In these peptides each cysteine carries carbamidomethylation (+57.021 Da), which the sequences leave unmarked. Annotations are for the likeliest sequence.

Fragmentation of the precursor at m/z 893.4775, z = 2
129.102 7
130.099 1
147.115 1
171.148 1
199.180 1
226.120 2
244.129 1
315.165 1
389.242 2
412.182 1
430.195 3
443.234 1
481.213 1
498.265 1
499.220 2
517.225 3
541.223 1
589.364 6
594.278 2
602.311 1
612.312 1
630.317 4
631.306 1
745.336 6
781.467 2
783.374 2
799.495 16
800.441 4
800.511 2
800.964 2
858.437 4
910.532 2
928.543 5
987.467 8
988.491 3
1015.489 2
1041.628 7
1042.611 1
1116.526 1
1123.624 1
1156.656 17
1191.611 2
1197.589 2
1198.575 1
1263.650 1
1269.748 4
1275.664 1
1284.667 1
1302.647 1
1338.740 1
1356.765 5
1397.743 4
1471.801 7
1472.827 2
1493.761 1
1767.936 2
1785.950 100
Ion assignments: 147.115: y(1) +K, 389.242: y(3) +LE, 589.364: y(5) +SL, 799.495: y(7) +PI, 928.543: y(8) +E, 1041.628: y(9) +L, 1156.656: y(10) +D, 1269.748: y(11) +L, 1356.765: y(12) +S, 1471.801: y(13) +D, 800.441: y(14)^2+ +K, 315.165: b(3) +ADK, 430.195: b(4) +D, 517.225: b(5) +S, 630.317: b(6) +L, 745.336: b(7) +D, 858.437: b(8) +L, 987.467: b(9) +E, 1197.589: b(11) +PI, 1397.743: b(13) +SL, 129.102: y(1)-H2O, 781.467: y(7)-H2O, 910.532: y(8)-H2O, 1338.740: y(12)-H2O, 412.182: b(4)-H2O, 499.220: b(5)-H2O, 612.312: b(6)-H2O, 1493.761: b(14)-NH3, 1785.950: parent, 244.129: internal DK
Peptide candidates:
- ADKDSLDLEPISLLEK 99%
PTMs: none; Formula: C78H132N18O29; Monoisotopic mass: 1784.9408 Da; Error: -0.2 ppm; Explained intensity: 85%; Backbone bonds with an ion: 11 of 15; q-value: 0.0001; Neutral mass: 1784.940 Da

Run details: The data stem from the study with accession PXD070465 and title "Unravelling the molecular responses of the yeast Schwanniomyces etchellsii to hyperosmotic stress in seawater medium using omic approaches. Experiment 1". Sample conditions: organism: Schwanniomyces etchellsii; strain: CECT 11406; material: yeast cells. Digestion enzyme: trypsin. Measured on TripleTOF 6600+.